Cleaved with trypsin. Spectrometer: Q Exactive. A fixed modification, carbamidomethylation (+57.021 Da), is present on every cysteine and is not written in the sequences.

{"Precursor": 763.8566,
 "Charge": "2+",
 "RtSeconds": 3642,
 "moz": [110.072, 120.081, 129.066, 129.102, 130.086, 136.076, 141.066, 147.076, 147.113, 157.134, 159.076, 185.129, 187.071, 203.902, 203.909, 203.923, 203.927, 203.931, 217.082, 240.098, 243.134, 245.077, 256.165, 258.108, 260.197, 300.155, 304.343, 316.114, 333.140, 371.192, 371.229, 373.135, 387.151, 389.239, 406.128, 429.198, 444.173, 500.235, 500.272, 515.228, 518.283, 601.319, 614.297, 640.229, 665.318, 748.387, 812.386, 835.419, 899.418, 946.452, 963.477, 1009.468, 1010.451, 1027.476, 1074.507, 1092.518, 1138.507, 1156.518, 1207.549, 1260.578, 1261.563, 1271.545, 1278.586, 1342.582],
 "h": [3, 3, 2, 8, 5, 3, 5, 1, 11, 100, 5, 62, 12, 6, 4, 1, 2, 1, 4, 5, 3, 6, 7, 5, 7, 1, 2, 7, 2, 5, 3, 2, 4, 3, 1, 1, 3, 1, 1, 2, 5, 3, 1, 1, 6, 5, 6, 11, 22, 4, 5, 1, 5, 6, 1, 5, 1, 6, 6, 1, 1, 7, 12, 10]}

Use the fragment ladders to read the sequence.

Precursor m/z 763.8566, charge 2+, neutral mass 1525.699 Da.

In the y series, reading runs from the C-terminus and begins at water plus a proton (19.018):
y1 147.113: +128.095 = K
y2 260.197: +113.084 = L/I
y3 389.239: +129.042 = E
y4 518.283: +129.044 = E
y5 665.318: +147.035 = M(+15.99)
y6 812.386: +147.068 = F
y7 899.418: +87.032 = S
y8 1027.476: +128.058 = Q
y9 1156.518: +129.042 = E
y10 1271.545: +115.027 = D
y11 1342.582: +71.037 = A
Between the last y ion and the whole peptide (MH+): 184.12 = a gap consistent with A + L/I

The b series goes from the N-terminus, and its starting value is a proton (1.007):
b2 185.129: +184.122 = a gap consistent with A + L/I
b3 256.165: +71.036 = A
b4 371.192: +115.027 = D
b5 500.235: +129.043 = E

Partial sequence: <184.122>ADEQSFM(+15.99)EELK. Mass does not tell L from I, so L stands for either.

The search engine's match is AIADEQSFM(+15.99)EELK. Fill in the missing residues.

184.122: AI, 184.121 by calculation
Whole peptide: calculated 1525.697 Da, measured 1525.699.

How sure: confident, 99%
Fragment annotation: y1 +K = 147.113 | y2 +L = 260.197 | y3 +E = 389.239 | y4 +E = 518.283 | y5 +M(+15.99) = 665.318 | y6 +F = 812.386 | y7 +S = 899.418 | y8 +Q = 1027.476 | y9 +E = 1156.518 | y10 +D = 1271.545 | y11 +A = 1342.582 | b2 +AI = 185.129 | b3 +A = 256.165 | b4 +D = 371.192 | b5 +E = 500.235 | y1-H2O = 129.102 | y1-NH3 = 130.086 | y3-H2O = 371.229 | y4-H2O = 500.272 | y5-CH4SO = 601.319 | y6-CH4SO = 748.387 | y7-CH4SO = 835.419 | y8-CH4SO = 963.477 | y8-H2O = 1009.468 | y8-NH3 = 1010.451 | y9-CH4SO = 1092.518 | y9-H2O = 1138.507 | y10-CH4SO = 1207.549 | y11-CH4SO = 1278.586 | a2 = 157.134 | internal-AD-CO = 159.076 | internal-AD = 187.071 | internal-DE-CO = 217.082 | internal-EQ-H2O = 240.098 | internal-EL = 243.134 | internal-DE = 245.077 | internal-EQ = 258.108 | internal-IAD = 300.155 | internal-ADE = 316.114 | internal-DEQ = 373.135 | internal-M(+15.99)EE = 406.128 | internal-IADE = 429.198 | internal-ADEQ = 444.173 | F immonium = 120.081